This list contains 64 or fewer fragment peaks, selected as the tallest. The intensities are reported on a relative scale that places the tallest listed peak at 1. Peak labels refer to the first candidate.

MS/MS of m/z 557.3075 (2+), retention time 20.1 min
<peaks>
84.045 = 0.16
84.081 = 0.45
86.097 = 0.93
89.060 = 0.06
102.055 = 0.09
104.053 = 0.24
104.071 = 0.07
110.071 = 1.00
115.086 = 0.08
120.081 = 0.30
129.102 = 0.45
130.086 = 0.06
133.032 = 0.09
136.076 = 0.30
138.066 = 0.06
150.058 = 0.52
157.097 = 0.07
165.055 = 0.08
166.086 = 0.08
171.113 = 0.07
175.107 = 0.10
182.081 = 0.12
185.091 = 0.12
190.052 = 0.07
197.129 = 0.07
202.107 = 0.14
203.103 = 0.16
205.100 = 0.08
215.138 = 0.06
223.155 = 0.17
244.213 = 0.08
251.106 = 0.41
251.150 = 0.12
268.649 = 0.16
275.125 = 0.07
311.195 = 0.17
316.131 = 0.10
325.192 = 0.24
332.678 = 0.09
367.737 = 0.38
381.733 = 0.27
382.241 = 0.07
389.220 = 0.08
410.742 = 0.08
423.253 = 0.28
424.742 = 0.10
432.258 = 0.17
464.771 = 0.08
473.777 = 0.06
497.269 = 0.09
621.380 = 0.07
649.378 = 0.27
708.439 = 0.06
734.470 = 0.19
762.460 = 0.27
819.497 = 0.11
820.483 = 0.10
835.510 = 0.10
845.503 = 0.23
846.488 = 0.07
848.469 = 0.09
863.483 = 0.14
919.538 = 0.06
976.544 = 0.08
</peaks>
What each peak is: y1 +M = 150.058, y2 +T = 251.106, y8 = 976.544, b2 +HL = 251.150, b4++ +RE = 268.649, b5 +L = 649.378, b5++ = 325.192, b6 +L = 762.460, b6++ = 381.733, b7++ +T = 432.258, b7-H2O = 845.503, b7-NH3 = 846.488, b7-H2O++ = 423.253, b8-H2O++ = 473.777, a2 = 223.155, a5 = 621.380, a6 = 734.470, int. TT-CO = 175.107, int. TT-H2O = 185.091, int. LT-H2O = 197.129, int. TT = 203.103, int. LT = 215.138, immonium E-H2O = 84.045, immonium L/I = 86.097, immonium E = 102.055, immonium M = 104.053, immonium H = 110.071
Possible sequences: {"HLRELLTTM": "almost certain"}
Mods: none; Elemental formula: C48H84N14O14S; Theoretical neutral mass: 1112.6012 Da; Precursor mass error: -0.7 ppm; Backbone bonds with an ion: 7 of 8; Species: Homo sapiens; Measured neutral mass: 1112.600 Da

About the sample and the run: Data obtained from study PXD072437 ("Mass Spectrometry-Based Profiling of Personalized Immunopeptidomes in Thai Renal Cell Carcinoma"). Derived from Homo sapiens. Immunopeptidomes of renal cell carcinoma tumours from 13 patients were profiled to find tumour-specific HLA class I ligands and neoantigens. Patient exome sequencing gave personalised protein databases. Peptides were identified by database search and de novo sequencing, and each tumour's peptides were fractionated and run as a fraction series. The sample: material: kidney tumour tissue; clinical group: renal cell carcinoma; extract: HLA class I immunopeptides (W6/32 immunoprecipitation); fraction: 4. Protease treatment was omitted before the peptides were measured. Spectra from Q Exactive HF.